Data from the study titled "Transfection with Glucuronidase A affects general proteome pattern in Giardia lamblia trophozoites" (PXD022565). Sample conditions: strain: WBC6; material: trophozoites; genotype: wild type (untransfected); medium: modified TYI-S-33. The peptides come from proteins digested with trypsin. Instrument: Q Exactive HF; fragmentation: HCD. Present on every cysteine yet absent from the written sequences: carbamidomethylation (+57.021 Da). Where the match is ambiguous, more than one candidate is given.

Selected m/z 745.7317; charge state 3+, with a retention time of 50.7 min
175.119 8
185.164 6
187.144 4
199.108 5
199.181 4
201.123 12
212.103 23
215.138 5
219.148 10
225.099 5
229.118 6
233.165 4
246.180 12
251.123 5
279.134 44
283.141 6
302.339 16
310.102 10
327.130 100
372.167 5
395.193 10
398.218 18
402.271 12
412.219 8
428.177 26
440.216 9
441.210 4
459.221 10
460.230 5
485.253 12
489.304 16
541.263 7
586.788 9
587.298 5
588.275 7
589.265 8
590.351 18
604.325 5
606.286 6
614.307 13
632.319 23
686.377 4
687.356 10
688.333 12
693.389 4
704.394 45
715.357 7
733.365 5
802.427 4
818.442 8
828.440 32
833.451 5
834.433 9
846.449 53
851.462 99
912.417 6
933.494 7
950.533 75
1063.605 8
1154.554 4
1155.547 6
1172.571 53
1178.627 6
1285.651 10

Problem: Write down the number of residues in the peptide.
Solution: Residues: 20.

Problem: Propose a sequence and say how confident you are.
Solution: IFHSFITPNDIVFNTSGVVK - 95%

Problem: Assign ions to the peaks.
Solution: 246.18 [y2], 402.27 [y4], 489.30 [y5], 590.35 [y6], 704.39 [y7], 851.46 [y8], 950.53 [y9], 1063.61 [y10], 1178.63 [y11], 802.43 [y15^2], 398.22 [b3], 485.25 [b4], 632.32 [b5], 846.45 [b7], 1172.57 [b10], 586.79 [b10^2], 1285.65 [b11], 686.38 [y7-H2O], 687.36 [y7-NH3], 833.45 [y8-H2O], 834.43 [y8-NH3], 933.49 [y9-NH3], 614.31 [b5-H2O], 828.44 [b7-H2O], 1154.55 [b10-H2O], 1155.55 [b10-NH3], 233.17 [a2], 604.33 [a5], 187.14 [internal IT-CO], 199.11 [internal TP], 201.12 [internal DI-CO], 212.10 [internal PN], 215.14 [internal IT], 225.10 [internal HS], 229.12 [internal DI], 327.13 [internal PND], 372.17 [internal FHS], 428.18 [internal TPND], 440.22 [internal PNDI]

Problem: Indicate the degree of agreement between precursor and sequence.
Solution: The computed m/z is 745.7318; the error is therefore -0.1 ppm.

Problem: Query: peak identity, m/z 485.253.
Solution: The annotation at m/z 485.253 is b4, which stands for the first 4 residues (IFHS), charge 1+.

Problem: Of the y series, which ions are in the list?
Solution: y2, y4, y5, y6, y7, y8, y9, y10, y11 and y15.

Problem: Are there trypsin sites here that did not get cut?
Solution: The peptide contains none.